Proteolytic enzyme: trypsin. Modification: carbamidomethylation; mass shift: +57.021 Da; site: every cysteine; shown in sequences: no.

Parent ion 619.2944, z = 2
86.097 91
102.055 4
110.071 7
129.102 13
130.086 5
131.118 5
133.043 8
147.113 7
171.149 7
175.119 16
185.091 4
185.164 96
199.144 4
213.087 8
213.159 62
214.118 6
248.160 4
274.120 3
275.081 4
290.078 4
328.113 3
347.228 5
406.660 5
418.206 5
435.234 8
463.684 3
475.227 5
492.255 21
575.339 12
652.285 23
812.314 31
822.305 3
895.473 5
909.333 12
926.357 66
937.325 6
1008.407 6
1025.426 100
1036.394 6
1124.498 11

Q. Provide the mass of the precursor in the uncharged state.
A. 1236.574 Da; that is (m/z − 1.00728) times 2.

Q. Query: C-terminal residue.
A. Residue: arginine (R).

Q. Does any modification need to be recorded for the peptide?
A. No modifications to list.

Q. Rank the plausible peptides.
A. {"IVVNCCGPYR": "99%"}

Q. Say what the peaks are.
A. imm L/I at 86.097, imm C(cam) at 133.043, int. VV-CO at 171.149, y1 at 175.119, a2 at 185.164, int. VV at 199.144, b2 at 213.159, int. VN at 214.118, int. NC at 275.081, y6++ at 406.660, y3-NH3 at 418.206, y3 at 435.234, y7++ at 463.684, y4-NH3 at 475.227, y4 at 492.255, y5 at 652.285, y6 at 812.314, y7-NH3 at 909.333, y7 at 926.357, y8-NH3 at 1008.407, y8 at 1025.426, y9 at 1124.498

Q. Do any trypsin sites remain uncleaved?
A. The peptide contains none.

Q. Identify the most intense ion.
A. Peak m/z 1025.426 -> y8: the last 8 residues (VNCCGPYR), charge 1+.

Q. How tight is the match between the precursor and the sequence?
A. The theoretical m/z is 619.2945, which gives an error of -0.1 ppm.